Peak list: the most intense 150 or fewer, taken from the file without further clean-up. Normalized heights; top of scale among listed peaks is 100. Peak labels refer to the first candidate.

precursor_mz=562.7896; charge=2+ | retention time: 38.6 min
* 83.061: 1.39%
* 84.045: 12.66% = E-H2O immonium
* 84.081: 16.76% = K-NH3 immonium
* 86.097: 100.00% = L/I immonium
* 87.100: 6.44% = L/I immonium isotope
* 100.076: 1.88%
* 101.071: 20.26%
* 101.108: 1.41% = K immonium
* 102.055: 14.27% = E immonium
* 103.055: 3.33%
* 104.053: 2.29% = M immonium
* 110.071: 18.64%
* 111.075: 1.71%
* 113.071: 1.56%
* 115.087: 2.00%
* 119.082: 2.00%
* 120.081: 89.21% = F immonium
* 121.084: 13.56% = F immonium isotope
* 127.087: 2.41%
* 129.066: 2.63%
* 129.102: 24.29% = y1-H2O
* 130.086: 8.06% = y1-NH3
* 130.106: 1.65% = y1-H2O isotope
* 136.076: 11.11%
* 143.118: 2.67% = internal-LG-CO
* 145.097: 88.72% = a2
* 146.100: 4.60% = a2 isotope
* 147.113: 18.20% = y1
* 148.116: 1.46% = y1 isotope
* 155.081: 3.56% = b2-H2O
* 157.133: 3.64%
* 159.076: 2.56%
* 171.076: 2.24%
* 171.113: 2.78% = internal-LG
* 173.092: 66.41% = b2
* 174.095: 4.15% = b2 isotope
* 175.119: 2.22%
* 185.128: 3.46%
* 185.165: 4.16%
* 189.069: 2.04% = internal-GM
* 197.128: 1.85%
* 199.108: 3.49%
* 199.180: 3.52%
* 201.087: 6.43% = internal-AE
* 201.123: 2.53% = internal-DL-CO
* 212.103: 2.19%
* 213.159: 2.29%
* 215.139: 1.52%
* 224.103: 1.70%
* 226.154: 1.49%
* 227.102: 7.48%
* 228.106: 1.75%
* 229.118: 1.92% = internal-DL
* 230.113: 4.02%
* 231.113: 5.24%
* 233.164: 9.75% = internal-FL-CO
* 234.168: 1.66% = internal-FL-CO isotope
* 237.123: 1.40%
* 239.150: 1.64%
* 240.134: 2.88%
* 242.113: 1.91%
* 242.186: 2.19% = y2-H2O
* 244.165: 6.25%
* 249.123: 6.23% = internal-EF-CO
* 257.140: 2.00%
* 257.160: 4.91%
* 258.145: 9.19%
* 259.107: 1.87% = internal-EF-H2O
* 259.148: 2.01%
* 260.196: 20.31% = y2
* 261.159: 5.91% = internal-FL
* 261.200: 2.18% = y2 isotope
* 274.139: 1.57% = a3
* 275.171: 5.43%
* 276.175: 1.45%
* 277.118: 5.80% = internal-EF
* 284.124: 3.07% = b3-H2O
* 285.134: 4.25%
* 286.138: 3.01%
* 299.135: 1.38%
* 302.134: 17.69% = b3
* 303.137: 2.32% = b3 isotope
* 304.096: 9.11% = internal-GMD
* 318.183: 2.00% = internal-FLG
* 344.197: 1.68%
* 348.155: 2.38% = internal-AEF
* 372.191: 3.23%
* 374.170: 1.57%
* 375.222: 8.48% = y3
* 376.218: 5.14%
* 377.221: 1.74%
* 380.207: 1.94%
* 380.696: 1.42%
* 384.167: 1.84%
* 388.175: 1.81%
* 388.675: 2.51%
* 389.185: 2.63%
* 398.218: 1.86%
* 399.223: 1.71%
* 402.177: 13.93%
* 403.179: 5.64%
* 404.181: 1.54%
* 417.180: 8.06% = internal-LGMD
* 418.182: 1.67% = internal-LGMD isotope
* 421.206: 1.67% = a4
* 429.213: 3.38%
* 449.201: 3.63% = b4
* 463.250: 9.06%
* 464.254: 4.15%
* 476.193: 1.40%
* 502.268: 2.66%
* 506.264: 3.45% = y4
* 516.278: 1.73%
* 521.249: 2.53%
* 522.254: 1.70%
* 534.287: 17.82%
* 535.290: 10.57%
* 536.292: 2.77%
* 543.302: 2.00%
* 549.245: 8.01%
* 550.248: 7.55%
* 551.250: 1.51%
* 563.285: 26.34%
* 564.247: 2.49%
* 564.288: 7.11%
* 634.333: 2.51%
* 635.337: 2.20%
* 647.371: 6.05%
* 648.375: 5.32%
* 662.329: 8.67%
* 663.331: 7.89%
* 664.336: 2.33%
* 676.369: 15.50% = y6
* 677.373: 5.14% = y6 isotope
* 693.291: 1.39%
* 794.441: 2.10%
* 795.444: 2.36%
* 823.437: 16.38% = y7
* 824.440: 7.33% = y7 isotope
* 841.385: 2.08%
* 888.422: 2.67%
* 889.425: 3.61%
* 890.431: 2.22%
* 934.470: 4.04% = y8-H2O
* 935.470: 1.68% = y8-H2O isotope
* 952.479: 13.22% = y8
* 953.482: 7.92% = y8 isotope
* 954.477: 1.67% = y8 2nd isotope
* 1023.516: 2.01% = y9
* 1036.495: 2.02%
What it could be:
#1 TAEFLGMDLK, 99%
Modified residues: none; Monoisotopic mass: 1123.5583 Da; Error: +5.6 ppm; Matched intensity: 64%; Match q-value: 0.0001; From protein: Acetate kinase (ackA, C7GEX0); Protein positions: 190-199; Organism: Roseburia intestinalis; Observed mass: 1123.565 Da

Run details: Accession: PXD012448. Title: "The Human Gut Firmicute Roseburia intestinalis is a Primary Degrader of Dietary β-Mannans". The sample was obtained from Roseburia intestinalis L1-82. The digestion used trypsin. Instrument: Q Exactive (fragmentation by HCD).